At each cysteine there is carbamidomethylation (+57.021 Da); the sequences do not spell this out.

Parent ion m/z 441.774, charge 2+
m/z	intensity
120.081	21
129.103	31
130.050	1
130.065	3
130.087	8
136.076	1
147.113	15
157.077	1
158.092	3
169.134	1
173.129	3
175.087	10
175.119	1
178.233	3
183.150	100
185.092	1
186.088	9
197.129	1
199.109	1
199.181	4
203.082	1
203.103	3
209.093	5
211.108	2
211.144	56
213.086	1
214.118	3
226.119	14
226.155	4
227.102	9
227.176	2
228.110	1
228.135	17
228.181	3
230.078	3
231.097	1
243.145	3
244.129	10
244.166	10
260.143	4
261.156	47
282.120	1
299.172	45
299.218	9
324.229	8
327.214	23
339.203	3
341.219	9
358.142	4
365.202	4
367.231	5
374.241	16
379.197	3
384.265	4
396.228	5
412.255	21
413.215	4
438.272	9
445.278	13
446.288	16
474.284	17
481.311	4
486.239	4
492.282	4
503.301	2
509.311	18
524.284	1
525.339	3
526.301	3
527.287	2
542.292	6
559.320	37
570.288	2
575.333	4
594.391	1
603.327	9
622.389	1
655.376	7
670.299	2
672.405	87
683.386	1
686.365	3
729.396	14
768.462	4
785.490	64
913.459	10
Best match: PLINALNK
Conf.: almost certain
Mods: none
Elemental formula: C40H71N11O11
Matched intensity: 71%
Bond coverage: 7 of 7
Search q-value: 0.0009
Observed mass: 881.533 Da
Order not shown by the fragments: none
Ions assigned: 147.113 [y1], 261.156 [y2], 374.241 [y3], 445.278 [y4], 559.320 [y5], 672.405 [y6], 785.490 [y7], 211.144 [b2], 324.229 [b3], 438.272 [b4], 509.311 [b5], 622.389 [b6], 129.103 [y1-H2O], 130.087 [y1-NH3], 243.145 [y2-H2O], 244.129 [y2-NH3], 542.292 [y5-NH3], 655.376 [y6-NH3], 768.462 [y7-NH3], 492.282 [b5-NH3], 183.150 [a2], 481.311 [a5], 158.092 [int. NA-CO], 186.088 [int. NA], 199.181 [int. LI-CO], 227.176 [int. LI], 228.135 [int. IN], 299.172 [int. INA], 341.219 [int. LIN], 412.255 [int. LINA], 413.215 [int. NALN]

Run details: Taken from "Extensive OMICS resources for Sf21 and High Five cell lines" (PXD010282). The study covers Spodoptera frugiperda and Trichoplusia ni. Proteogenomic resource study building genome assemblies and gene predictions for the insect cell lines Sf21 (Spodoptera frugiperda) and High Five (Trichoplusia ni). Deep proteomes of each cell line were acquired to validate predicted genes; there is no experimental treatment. Experimental condition: strain: High Five; material: cells; extract: tryptic peptides, high pH reversed-phase prefractionated; method: MaxQuant Andromeda peak list, HCD FTMS. Protease: trypsin. The peak lists were processed by MaxQuant, which moves fragments of known charge to their 1+ m/z.